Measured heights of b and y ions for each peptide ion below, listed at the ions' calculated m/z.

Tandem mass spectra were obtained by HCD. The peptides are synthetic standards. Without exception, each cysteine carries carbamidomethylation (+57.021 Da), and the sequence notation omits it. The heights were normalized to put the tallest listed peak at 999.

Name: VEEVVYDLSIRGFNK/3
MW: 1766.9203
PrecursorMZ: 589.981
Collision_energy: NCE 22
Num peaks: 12
229.118 420 b2
358.161 140 b3
411.235 10 y7^2+
457.229 80 b4
467.777 30 y8^2+
525.291 50 y9^2+
556.298 40 b5
606.822 250 y10^2+
656.356 350 y11^2+
705.891 270 y12^2+
770.412 999 y13^2+
834.933 200 y14^2+

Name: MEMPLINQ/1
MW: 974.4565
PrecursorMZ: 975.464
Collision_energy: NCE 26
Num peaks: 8
261.090 140 b2
261.119 140 y2
374.203 120 y3
392.131 130 b3
489.184 100 b4
584.340 999 y5
602.268 260 b5
715.352 500 b6

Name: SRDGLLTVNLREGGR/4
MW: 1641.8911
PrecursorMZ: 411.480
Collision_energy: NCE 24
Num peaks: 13
289.162 20 y3
334.521 10 y9^3+
344.198 20 y6^2+
372.206 20 b7^2+
401.220 240 y7^2+
416.189 80 b4
450.754 300 y8^2+
501.278 999 y9^2+
529.273 380 b5
557.820 200 y10^2+
614.362 20 y11^2+
642.357 70 b6
743.405 20 b7

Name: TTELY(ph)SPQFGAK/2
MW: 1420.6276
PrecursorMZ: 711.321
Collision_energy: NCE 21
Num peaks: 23
147.113 70 y1
203.103 300 b2
218.150 40 y2
275.171 170 y3
332.145 380 b3
422.240 150 y4
445.229 320 b4
489.210 30 y8^2+
545.752 180 y9^2+
550.298 10 y5
610.273 909 y10^2+
647.351 340 y6
660.797 200 y11^2+
688.259 330 b5
734.383 639 y7
775.291 100 b6
977.413 999 y8
1000.402 50 b8
1090.497 599 y9
1147.471 60 b9
1204.492 10 b10
1219.539 250 y10
1275.529 40 b11